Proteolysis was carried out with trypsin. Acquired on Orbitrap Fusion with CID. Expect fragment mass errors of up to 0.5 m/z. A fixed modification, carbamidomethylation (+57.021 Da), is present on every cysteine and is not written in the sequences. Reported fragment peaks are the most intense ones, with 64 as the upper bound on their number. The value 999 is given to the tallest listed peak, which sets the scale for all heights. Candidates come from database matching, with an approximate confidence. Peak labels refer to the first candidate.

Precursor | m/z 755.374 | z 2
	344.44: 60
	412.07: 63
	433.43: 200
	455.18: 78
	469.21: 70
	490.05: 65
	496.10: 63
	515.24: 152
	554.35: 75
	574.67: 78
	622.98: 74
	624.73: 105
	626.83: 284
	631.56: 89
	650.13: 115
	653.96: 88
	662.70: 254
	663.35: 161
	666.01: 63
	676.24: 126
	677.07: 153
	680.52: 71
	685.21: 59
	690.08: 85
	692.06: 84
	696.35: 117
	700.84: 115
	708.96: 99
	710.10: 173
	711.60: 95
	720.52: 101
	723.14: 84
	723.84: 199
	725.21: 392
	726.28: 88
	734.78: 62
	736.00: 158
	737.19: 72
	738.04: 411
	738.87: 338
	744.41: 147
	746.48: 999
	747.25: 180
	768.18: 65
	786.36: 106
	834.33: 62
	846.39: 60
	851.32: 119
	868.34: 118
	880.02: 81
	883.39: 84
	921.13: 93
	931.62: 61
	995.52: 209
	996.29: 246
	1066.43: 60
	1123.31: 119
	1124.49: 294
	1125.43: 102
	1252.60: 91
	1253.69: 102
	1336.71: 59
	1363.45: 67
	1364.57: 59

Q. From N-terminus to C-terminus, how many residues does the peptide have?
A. Residues: 15.

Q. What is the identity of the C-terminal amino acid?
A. Lysine, i.e. K.

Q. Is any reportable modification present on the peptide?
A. Nope.

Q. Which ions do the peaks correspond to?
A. 433.43 = y(4), 515.24 = b(6), 554.35 = b(7)-H2O, 626.83 = y(12) 2+, 676.24 = y(13) 2+, 725.21 = y(6), 726.28 = y(6) 13C, 746.48 = precursor-H2O 2+, 768.18 = b(9)-NH3, 995.52 = y(9), 1066.43 = y(10), 1123.31 = y(11), 1252.60 = y(12), 1363.45 = b(14), 1364.57 = b(14) 13C

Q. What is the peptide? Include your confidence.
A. SAVEGAGNVYESAQK
Match confidence: high
Competing matches: nothing close

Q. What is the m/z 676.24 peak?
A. The signal at m/z 676.24 corresponds to y(13) 2+, namely the last 13 residues (VEGAGNVYESAQK), charge 2+.

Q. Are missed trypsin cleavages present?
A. There are none.

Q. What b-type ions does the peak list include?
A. b6 and b14.

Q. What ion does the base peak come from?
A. m/z: 746.48 | Ion: precursor-H2O 2+ | Description: the whole peptide after loss of water